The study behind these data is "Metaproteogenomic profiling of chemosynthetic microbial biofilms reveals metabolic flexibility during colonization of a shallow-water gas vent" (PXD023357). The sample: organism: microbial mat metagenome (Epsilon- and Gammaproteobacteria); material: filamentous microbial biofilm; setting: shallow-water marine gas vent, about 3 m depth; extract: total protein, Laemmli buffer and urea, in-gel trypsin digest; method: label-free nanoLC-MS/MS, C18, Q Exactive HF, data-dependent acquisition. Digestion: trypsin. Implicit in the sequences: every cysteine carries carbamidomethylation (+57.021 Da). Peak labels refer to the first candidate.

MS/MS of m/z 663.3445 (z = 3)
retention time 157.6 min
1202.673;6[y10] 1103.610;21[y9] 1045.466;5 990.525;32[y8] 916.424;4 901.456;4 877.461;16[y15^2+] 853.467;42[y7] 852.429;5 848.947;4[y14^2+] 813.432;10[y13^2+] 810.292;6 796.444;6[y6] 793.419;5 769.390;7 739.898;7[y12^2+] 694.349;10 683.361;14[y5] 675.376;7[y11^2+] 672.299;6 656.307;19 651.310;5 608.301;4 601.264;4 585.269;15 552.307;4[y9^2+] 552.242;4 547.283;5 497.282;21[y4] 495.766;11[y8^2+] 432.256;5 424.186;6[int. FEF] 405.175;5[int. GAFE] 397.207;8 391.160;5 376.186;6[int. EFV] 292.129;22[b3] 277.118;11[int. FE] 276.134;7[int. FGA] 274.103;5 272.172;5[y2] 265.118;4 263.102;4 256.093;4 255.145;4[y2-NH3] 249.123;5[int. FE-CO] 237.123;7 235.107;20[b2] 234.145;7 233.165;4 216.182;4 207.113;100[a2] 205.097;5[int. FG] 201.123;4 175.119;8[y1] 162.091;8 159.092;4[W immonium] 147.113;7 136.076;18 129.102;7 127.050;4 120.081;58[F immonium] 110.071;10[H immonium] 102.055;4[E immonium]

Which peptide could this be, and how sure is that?
SFGAFEFVLHGLWPQPR - near certain, 99%

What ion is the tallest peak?
Ion: a2. m/z: 207.113. Corresponds to the first 2 residues (SF), charge 1+, minus CO.

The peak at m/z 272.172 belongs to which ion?
The ion y2 gives the peak at m/z 272.172; it corresponds to the last 2 residues (PR), charge 1+.

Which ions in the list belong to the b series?
b2 and b3.

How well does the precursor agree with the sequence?
The deviation from the calculated m/z of 663.3441 is +0.6 ppm.